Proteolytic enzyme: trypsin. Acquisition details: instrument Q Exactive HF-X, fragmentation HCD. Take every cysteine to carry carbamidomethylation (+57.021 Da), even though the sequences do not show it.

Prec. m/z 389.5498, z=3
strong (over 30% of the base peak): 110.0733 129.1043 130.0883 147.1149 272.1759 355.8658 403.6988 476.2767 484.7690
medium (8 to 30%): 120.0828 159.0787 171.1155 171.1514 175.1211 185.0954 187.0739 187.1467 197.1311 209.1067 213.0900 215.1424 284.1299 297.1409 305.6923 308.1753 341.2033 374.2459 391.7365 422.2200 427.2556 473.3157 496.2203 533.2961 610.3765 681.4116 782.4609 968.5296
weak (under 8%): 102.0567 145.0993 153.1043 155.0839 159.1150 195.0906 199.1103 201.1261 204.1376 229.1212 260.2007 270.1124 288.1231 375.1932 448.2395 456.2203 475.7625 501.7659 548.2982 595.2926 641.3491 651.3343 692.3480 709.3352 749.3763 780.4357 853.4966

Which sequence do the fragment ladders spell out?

Charge 3+ and m/z 389.5498 put the neutral mass of the precursor at 1165.628 Da.

y ions in order from the C-terminus, measured from water plus a proton (19.018):
y1 147.1149: +128.0971 = K
y2 260.2007: +113.0858 = L/I
y3 374.2459: +114.0452 = N
y4 473.3157: +99.0698 = V
y5 610.3765: +137.0608 = H
y6 681.4116: +71.0351 = A
y7 782.4609: +101.0493 = T
y8 853.4966: +71.0357 = A
y9 968.5296: +115.0330 = D
Last y ion to MH+: 198.11 = a gap that fits P + T (order open)

Combined: [gap 198.11]DATAHVNLK. These steps give only the mass of each gap. Read L as L or I.

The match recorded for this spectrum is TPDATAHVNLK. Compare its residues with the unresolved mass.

Gap 198.11 -> TP (198.100)
Calculated mass 1165.609 Da; observed 1165.628 Da.

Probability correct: 0.99
Assigned peaks: Imm-H (110.07) | y1-H2O+ (129.10) | y1-NH3+ (130.09) | y1+ (147.11) | a2+ (171.12) | b2+ (199.11) | y2+ (260.20) | internal DAT-H2O (270.11) | internal PDA (284.13) | internal DAT (288.12) | y5++ (305.69) | internal AHV (308.18) | y10+++ (355.87) | y3+ (374.25) | y7++ (391.74) | internal AHVN (422.22) | y8++ (427.26) | y4+ (473.32) | y9-H2O++ (475.76) | y9++ (484.77) | b10-H2O++ (501.77) | y10++ (533.30) | y5+ (610.38) | y6+ (681.41) | y7+ (782.46) | y8+ (853.50) | y9+ (968.53)